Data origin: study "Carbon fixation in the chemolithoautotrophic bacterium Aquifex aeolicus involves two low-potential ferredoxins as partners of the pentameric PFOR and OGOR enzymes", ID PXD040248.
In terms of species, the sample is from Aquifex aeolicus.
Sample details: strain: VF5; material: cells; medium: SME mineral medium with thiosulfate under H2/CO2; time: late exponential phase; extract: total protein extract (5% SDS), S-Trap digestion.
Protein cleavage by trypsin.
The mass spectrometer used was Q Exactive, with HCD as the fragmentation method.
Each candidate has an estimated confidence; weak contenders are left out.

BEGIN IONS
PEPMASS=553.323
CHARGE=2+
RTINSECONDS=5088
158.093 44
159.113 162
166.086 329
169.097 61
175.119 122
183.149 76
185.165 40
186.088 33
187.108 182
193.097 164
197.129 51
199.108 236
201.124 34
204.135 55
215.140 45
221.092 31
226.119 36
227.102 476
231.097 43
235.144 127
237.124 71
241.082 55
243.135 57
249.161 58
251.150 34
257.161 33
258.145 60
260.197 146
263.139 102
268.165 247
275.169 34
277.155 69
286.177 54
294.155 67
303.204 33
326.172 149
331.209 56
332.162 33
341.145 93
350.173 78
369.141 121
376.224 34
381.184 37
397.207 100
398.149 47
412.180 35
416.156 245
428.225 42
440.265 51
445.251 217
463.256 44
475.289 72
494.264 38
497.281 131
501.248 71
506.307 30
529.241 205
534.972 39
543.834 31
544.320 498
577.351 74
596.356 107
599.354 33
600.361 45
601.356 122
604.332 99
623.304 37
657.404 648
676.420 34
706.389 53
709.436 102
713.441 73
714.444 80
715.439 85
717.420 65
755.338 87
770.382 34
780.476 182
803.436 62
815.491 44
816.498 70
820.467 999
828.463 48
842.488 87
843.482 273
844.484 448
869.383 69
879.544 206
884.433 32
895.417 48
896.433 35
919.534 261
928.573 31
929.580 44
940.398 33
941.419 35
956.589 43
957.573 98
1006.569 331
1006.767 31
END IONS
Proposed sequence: VSVYLVNGVR
Assignment confidence: firm
Bonds covered: 8 of 9
Protein: RNA-binding protein Hfq (hfq, O66512)
Position in protein: 20-29
Protein's organism: Aquifex aeolicus
Observed mass: 1104.631 Da
Order not fixed by the main ion series: G8-V9
Fragment matches: 158.093: y1-NH3 | 159.113: a2 | 169.097: b2-H2O | 175.119: y1 | 187.108: b2 | 257.161: y2-NH3 | 268.165: b3-H2O | 286.177: b3 | 331.209: y3 | 332.162: internal-SVY-H2O | 350.173: internal-SVY | 376.224: internal-VYL | 428.225: y4-NH3 | 445.251: y4 | 463.256: internal-SVYL | 475.289: internal-VYLV | 544.320: y5 | 657.404: y6 | 803.436: y7-NH3 | 820.467: y7 | 919.534: y8 | 1006.569: y9